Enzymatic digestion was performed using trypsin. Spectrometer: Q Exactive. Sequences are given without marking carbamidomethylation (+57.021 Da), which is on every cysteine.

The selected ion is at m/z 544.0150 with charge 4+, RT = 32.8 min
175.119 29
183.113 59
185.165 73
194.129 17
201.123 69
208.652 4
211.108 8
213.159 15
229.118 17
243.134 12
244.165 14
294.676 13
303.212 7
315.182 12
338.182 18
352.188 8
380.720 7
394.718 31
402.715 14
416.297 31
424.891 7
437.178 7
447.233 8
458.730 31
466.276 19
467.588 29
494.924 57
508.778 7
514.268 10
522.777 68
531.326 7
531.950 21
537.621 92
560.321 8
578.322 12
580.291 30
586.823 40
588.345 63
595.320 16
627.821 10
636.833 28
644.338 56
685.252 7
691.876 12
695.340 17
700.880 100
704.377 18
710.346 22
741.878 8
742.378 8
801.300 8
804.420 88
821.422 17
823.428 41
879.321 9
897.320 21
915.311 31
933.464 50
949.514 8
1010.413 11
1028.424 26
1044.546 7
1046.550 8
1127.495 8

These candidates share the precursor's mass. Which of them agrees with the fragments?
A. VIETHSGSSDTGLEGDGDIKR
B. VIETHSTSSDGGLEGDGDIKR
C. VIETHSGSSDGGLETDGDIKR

Which one? C, VIETHSGSSDGGLETDGDIKR. The b and y ion matches total 9 for A, 9 for B and 14 for C.

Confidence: secure, 99%
Labelled peaks: 175.119 = y1+; 185.165 = a2+; 208.652 = y3++; 213.159 = b2+; 294.676 = y5++; 303.212 = y2+; 352.188 = y6++; 402.715 = y7++; 416.297 = y3+; 531.326 = y4+; 588.345 = y5+; 804.420 = y7+; 933.464 = y8+; 1046.550 = y9+; 1127.495 = b12+